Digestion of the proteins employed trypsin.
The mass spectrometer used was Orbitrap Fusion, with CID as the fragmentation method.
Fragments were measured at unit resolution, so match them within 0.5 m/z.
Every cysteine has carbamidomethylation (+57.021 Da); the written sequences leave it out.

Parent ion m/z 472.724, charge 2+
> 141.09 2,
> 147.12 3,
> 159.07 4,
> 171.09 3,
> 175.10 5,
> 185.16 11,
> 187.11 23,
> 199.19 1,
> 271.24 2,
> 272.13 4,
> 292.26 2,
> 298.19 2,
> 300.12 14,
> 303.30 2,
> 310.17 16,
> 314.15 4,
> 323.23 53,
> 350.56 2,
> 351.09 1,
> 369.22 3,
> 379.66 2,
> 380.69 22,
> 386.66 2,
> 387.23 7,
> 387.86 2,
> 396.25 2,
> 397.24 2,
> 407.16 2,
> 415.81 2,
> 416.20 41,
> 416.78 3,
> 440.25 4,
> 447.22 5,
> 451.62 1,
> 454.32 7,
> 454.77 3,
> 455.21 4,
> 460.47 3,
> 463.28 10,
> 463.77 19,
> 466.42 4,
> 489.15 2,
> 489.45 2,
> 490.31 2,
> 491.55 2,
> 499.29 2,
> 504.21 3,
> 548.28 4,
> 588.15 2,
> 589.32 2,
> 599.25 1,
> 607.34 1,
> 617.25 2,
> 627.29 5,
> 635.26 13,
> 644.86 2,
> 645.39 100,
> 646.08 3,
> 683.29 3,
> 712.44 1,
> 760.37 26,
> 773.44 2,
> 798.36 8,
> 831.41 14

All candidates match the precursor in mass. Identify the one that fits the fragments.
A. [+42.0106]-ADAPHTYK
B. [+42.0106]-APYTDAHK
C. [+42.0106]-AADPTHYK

[+42.0106]-AADPTHYK, labeled C. Number of matched b and y ions: 11 for A, 4 for B and 15 for C.

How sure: 99%
Annotation:
- y1, 147.12
- b2, 185.16
- a3, 272.13
- b3, 300.12
- y2, 310.17
- y5^2, 323.23
- a4, 369.22
- y6^2, 380.69
- b4, 397.24
- y7^2, 416.20
- y3, 447.22
- precursor-H2O^2, 463.77
- y4, 548.28
- b6-H2O, 617.25
- y5-H2O, 627.29
- b6, 635.26
- y5, 645.39
- y6, 760.37
- b7, 798.36
- y7, 831.41